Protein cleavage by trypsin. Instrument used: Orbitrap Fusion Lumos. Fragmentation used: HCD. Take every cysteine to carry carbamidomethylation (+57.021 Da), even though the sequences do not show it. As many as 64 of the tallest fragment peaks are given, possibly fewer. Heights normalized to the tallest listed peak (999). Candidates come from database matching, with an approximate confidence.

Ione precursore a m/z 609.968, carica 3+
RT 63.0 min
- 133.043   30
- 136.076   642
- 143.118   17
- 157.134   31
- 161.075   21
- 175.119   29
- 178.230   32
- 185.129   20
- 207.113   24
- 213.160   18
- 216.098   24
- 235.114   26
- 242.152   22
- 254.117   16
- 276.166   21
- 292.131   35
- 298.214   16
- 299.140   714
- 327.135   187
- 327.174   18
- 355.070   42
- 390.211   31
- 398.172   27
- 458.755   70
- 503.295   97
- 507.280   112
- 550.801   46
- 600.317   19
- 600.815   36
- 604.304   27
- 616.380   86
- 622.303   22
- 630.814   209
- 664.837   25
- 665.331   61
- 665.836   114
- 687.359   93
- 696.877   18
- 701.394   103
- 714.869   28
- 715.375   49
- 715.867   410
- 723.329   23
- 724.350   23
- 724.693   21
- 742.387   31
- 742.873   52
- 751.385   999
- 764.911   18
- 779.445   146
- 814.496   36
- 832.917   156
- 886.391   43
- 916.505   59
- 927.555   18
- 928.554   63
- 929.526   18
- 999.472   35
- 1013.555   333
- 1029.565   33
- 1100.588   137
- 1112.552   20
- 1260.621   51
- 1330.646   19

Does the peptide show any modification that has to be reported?
Modifications to report: none.

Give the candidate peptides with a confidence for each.
YYAGLCSPHYILNTR
Match probability: 0.99

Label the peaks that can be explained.
y1 +R 175.119 | y2 +T 276.166 | y3 +N 390.211 | y4 +L 503.295 | y5 +I 616.380 | y6 +Y 779.445 | y7 +H 916.505 | y7^2+ 458.755 | y8 +P 1013.555 | y8^2+ 507.280 | y9 +S 1100.588 | y9^2+ 550.801 | y10 +C 1260.621 | y10^2+ 630.814 | y11^2+ +L 687.359 | y12^2+ +G 715.867 | y13^2+ +A 751.385 | y14^2+ +Y 832.917 | b2 +YY 327.135 | b3 +A 398.172 | y10-17^2+ 622.303 | y13-18^2+ 742.387 | y13-17^2+ 742.873 | a2 299.140 | int. NT 216.098 | int. AGL 242.152 | int. YAG 292.131 | imm. C(cam) 133.043 | imm. Y 136.076